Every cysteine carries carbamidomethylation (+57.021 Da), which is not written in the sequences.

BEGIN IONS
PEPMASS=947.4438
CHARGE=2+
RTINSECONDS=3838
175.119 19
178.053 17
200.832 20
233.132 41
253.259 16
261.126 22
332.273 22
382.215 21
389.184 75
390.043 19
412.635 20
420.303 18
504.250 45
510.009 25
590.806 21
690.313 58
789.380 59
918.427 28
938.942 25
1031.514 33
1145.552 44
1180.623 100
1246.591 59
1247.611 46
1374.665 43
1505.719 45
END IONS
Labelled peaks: -
Rank 1: unassigned
Measured neutral mass: 1892.873 Da

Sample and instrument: Enzyme used for proteolysis: trypsin. MS/MS on Q Exactive, fragmentation by HCD.